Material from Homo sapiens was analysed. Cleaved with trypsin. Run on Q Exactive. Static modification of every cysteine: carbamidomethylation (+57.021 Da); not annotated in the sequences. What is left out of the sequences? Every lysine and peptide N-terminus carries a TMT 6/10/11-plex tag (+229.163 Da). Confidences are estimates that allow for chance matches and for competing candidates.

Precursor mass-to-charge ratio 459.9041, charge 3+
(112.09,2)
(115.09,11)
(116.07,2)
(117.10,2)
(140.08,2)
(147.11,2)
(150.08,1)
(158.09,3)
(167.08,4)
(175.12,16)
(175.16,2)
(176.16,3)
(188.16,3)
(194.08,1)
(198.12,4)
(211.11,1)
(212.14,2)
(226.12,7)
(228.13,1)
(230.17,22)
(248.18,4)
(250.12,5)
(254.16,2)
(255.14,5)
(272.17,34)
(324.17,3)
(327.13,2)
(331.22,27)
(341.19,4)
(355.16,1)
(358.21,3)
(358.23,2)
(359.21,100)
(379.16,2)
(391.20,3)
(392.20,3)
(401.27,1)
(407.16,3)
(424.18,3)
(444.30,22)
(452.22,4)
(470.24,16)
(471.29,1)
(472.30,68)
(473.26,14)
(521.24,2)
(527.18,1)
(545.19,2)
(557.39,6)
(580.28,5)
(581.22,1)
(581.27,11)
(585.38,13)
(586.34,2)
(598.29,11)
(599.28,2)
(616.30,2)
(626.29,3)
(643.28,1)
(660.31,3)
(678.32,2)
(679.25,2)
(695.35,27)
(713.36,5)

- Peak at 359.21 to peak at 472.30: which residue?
  Taking the difference yields 113.09, in agreement with leucine or isoleucine (L/I), residue mass 113.08.

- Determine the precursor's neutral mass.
  Result 1376.690 Da; calc: (m/z − 1.00728) × 3.

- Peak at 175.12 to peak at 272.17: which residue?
  Peak-to-peak difference 97.05; matches proline (P), residue mass 97.05.

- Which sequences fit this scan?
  {"ELIPQES[+79.9663]PR": 0.99}

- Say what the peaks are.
  175.12 (y1) | 272.17 (y2) | 359.21 (b1) | 472.30 (b2) | 585.38 (b3) | 158.09 (y1-NH3) | 254.16 (y2-H2O) | 255.14 (y2-NH3) | 341.19 (y3-H3PO4) | 470.24 (y4-H3PO4) | 598.29 (y5-H3PO4) | 679.25 (y5-NH3) | 695.35 (y6-H3PO4) | 331.22 (a1) | 444.30 (a2) | 557.39 (a3) | 198.12 (int(PQ-CO)) | 226.12 (int(PQ)) | 355.16 (int(PQE)) | 112.09 (immonium R-NH3) | 230.17 (tag ion)

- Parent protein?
  Splicing factor ESS-2 homolog (ESS2, Q96DF8), residues 286 to 294.

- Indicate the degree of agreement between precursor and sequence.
  The theoretical m/z is 459.9041, which gives an error of +0.1 ppm.

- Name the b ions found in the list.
  b1, b2 and b3.